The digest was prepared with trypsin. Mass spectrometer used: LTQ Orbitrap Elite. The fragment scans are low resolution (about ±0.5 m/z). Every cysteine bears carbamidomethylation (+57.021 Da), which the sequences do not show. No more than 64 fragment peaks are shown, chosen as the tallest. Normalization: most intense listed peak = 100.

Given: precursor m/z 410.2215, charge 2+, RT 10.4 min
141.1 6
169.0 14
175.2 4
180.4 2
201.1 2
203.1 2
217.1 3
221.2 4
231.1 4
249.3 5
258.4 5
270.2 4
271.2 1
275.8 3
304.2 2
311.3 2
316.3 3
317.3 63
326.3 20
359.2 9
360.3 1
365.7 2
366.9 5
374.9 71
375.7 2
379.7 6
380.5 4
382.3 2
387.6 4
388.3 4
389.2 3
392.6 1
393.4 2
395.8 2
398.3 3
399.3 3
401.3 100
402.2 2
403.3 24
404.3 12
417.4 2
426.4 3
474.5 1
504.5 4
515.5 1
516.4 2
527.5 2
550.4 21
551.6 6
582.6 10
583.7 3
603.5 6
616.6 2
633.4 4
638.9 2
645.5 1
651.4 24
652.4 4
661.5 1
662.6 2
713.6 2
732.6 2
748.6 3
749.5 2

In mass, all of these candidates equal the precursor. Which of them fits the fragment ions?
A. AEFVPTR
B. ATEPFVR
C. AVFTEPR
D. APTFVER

Best fit: D
b and y ions matched: 6 for A, 5 for B, 5 for C and 14 for D.

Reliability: 0.99
Identified fragments: {"b2+": 169.0, "y1+": 175.2, "b3+": 270.2, "y2+": 304.2, "y5-H2O++": 317.3, "y5++": 326.3, "y6++": 374.9, "b4-H2O+": 399.3, "p-H2O++": 401.3, "y3+": 403.3, "b5+": 516.4, "y4+": 550.4, "y4+ isotope": 551.6, "y5-H2O+": 633.4, "y5+": 651.4, "y5+ isotope": 652.4, "y6+": 748.6, "y6+ isotope": 749.5}